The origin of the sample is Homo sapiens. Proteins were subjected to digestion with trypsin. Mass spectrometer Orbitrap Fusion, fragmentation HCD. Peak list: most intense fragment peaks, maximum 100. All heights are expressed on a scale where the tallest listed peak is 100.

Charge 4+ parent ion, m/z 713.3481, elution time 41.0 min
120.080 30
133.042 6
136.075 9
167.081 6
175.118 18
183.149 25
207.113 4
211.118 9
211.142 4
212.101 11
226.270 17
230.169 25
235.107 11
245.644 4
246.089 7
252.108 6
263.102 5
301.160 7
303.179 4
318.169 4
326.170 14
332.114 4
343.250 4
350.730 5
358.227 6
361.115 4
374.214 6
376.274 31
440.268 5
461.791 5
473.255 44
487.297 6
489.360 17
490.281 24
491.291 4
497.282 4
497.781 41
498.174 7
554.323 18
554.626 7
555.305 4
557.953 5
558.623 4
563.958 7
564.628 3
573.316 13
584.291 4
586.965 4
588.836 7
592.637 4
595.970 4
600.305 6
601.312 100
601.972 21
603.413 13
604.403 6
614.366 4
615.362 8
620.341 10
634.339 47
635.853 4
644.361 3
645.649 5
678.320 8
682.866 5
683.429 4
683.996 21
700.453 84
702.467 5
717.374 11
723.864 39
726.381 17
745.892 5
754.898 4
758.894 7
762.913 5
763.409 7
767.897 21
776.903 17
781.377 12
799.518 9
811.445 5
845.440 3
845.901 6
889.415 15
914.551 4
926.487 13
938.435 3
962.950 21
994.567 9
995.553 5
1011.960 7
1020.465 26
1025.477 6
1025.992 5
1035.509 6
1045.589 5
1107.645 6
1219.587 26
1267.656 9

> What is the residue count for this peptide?
A total of 22 residues.

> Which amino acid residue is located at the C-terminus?
R (arginine).

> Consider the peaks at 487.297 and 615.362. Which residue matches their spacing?
Gap 128.065: glutamine (Q), residue mass 128.059.

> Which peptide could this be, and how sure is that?
(tmt)-QDQPIDFSEDARPSPC(cam)YQLAQR, probability 0.99

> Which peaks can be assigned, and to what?
b3 at 601.312, b2 at 473.255, y12++ at 723.864, immonium F at 120.080, y17++ at 1020.465, y10 at 1219.587, whole tag at 230.169, y16++ at 962.950, y1 at 175.118, y15++ at 889.415, int PID at 326.170, b6 at 926.487, a3 at 573.316, y13++ at 781.377, immonium Y at 136.075, y5 at 615.362, y17-NH3++ at 1011.960, y4 at 487.297, immonium C(cam) at 133.042, y8 at 1035.509, b1 at 358.227, y3 at 374.214, y14++ at 845.901, b5 at 811.445, b3-NH3 at 584.291, y2 at 303.179

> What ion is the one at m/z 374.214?
m/z 374.214: y3, the last 3 residues (AQR), charge 1+.

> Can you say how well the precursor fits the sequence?
Since the calculated m/z is 713.3474, the error works out to +1.0 ppm.

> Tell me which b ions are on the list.
b1, b2, b3, b5 and b6.